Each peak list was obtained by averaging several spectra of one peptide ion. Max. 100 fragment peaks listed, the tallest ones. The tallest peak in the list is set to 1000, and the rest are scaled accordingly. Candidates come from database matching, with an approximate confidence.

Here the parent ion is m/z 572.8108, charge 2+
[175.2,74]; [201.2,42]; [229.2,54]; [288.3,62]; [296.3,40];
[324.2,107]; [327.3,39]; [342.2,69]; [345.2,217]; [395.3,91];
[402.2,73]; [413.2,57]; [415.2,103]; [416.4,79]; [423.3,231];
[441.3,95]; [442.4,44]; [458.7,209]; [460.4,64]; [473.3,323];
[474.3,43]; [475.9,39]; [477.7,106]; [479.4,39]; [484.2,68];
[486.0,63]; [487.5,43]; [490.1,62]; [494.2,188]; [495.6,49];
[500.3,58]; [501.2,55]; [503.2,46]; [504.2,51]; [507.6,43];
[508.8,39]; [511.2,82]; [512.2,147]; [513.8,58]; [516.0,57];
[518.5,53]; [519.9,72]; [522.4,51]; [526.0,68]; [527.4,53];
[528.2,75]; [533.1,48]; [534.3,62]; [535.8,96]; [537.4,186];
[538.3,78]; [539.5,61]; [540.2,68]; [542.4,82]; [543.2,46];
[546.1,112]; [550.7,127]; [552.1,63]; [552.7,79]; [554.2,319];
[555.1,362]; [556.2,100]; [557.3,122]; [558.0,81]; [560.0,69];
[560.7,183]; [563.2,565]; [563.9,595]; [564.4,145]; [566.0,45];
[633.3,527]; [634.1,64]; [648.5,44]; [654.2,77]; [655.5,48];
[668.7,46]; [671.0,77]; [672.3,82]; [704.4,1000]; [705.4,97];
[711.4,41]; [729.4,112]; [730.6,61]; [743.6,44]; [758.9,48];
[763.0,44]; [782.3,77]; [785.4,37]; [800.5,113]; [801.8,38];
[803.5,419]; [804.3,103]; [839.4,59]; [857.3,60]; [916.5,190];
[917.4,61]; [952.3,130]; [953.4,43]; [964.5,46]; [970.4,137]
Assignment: EVIVAC[Carbamidomethyl]GAGIR 99%
Modifications: carbamidomethylation on C6
Formula: C48H85N15O15S
Monoisotopic mass: 1143.6070 Da
Intensity explained: 46%
Bonds covered: 9 of 10
Order not shown by the fragments: E1-V2
Explained peaks: 175.2 y1+ | 201.2 a2+ | 229.2 b2+ | 288.3 y2+ | 324.2 b3-H2O+ | 342.2 b3+ | 345.2 y3+ | 423.3 b4-H2O+ | 441.3 b4+ | 458.7 y9++ | 473.3 y5+ | 474.3 y5+ isotope | 512.2 b5+ | 563.9 p-H2O++ | 633.3 y6+ | 672.3 b6+ | 704.4 y7+ | 705.4 y7+ isotope | 711.4 b7-H2O+ | 729.4 b7+ | 730.6 b7+ isotope | 782.3 b8-H2O+ | 800.5 b8+ | 803.5 y8+ | 839.4 b9-H2O+ | 916.5 y9+ | 917.4 y9+ isotope | 970.4 b10+

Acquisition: Sample source (organism): Schizosaccharomyces pombe. Fragmentation: CID. Fragment masses are of low resolution, good to about 0.5 m/z.